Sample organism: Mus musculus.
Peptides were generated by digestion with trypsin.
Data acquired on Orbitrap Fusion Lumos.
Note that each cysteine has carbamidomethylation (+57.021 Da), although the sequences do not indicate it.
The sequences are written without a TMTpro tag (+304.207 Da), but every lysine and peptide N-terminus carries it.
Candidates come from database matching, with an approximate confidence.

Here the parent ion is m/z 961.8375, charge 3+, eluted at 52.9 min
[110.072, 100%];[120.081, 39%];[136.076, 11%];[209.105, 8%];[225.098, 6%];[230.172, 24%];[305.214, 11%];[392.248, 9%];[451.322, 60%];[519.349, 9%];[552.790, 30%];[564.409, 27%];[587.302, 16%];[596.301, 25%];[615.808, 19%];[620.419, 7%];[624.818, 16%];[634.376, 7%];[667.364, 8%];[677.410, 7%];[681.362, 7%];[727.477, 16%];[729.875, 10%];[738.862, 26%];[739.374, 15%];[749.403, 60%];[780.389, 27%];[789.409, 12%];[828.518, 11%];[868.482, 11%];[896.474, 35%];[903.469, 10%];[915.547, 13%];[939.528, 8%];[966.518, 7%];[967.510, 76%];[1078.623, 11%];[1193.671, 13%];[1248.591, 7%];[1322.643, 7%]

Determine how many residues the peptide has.
A total of 20 residues.

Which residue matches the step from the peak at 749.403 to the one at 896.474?
Gap of 147.071 observed, consistent with residue mass 147.068 for phenylalanine (F).

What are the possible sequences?
#1 SLEDFAHSGIDTIDYSTYLK, high, 99%

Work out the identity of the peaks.
110.07,immonium H
120.08,immonium F
136.08,immonium Y
209.11,int. AH
225.10,int. HS
305.21,whole tag
392.25,b1
451.32,y1
552.79,b7(2+)
564.41,y2
587.30,b8-H2O(2+)
596.30,b8(2+)
615.81,b9-H2O(2+)
624.82,b9(2+)
634.38,b3
681.36,b10(2+)
727.48,y3
729.88,b11-H2O(2+)
738.86,b11(2+)
749.40,b4
780.39,b12-H2O(2+)
828.52,y4
868.48,a5
896.47,b5
915.55,y5
967.51,b6
1078.62,y6

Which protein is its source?
Prominin-1 (Prom1, O54990), residues 619 to 638.

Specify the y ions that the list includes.
y1, y2, y3, y4, y5 and y6.

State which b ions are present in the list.
b1, b3, b4, b5, b6, b7, b8, b9, b10 and b11.

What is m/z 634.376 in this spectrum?
Assignment for m/z 634.376: b3, i.e. the first 3 residues (SLE), charge 1+.